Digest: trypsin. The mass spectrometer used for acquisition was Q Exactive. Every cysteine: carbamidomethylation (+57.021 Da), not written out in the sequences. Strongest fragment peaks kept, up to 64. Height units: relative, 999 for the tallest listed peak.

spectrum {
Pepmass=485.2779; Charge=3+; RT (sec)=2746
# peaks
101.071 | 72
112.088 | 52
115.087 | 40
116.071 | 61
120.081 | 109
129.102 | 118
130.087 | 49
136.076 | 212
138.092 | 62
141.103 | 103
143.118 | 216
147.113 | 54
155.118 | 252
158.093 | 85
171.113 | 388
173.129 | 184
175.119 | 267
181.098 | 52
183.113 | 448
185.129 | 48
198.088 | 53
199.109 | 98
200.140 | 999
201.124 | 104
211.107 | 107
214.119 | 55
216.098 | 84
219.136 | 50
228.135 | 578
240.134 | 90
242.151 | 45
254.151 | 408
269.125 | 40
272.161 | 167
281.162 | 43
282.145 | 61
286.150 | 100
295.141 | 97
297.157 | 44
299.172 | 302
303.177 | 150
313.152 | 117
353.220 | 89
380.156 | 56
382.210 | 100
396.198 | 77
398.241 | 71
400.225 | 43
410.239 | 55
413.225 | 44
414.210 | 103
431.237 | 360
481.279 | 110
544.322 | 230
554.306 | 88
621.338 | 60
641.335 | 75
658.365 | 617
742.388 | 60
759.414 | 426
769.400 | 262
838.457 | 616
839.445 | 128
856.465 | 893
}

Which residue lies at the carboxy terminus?
Arginine, symbol R.

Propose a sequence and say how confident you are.
* NLAVTVPTNIQQR - confident

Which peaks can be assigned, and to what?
{"101.071": "imm(Q)", "112.088": "imm(R-17)", "143.118": "internal AV-28", "158.093": "y1-17", "171.113": "internal AV", "173.129": "internal VT-28", "175.119": "y1", "181.098": "internal PT-18", "183.113": "internal VT-18", "185.129": "internal LA", "198.088": "internal TN-18", "199.109": "internal PT", "200.140": "a2", "201.124": "internal VT", "211.107": "b2-17", "216.098": "internal TN", "228.135": "b2", "242.151": "internal IQ", "254.151": "internal AVT-18", "272.161": "internal AVT", "281.162": "b3-18", "282.145": "b3-17", "286.150": "y2-17", "295.141": "internal PTN-18", "299.172": "b3", "303.177": "y2", "313.152": "internal PTN", "398.241": "b4", "413.225": "y3-18", "414.210": "y3-17", "431.237": "y3", "481.279": "b5-18", "544.322": "y4", "641.335": "y5-17", "658.365": "y5", "742.388": "y6-17", "759.414": "y6", "838.457": "y7-18", "839.445": "y7-17", "856.465": "y7"}

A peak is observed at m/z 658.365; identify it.
The ion y5 accounts for m/z 658.365: the last 5 residues (NIQQR), charge 1+.

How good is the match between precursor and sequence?
+4.8 ppm, based on a calculated m/z of 485.2756.